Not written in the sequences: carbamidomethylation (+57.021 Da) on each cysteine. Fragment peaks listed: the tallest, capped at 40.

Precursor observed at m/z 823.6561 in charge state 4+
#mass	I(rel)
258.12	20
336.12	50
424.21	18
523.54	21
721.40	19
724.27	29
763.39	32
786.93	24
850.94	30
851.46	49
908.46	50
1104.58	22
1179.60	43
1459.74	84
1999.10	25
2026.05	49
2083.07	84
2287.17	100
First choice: YGDAWMPIAGFGPLDQIEQAMNGLREGARK
ID confidence: highly likely
Mods: none; Chemical formula: C145H223N41O43S2; Calculated monoisotopic mass: 3290.5965 Da; Precursor error: -0.4 ppm; Explained intensity: 75%; Taxon: Nitrososphaera viennensis; Stretches of unproven order: Y1-D3, A4-M6, P7-I8, G10-F11, P13-L14, E18-K30
Fragment ions: 1459.74: y13, 786.93: y14++ +I, 850.94: y15++ +Q, 908.46: y16++ +D, 2026.05: y18 +PL, 2083.07: y19 +G, 2287.17: y21 +GF, 1179.60: y22++ +A, 336.12: b3 +YGD, 724.27: b6 +AWM, 258.12: internal-AW

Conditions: The sample was taken from Nitrososphaera viennensis EN76. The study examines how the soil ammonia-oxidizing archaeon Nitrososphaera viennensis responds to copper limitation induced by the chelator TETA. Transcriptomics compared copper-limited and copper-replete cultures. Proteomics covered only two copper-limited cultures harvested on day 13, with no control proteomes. The sample: strain: EN76; material: cells; treatment: copper limitation (TETA chelator); time: 13 days; extract: TRIzol protein extract. Enzymatic digestion was performed using trypsin. Acquisition was done on Q Exactive Plus. Peaks come from MaxQuant's processed lists, in which most multiply charged fragments are given as 1+.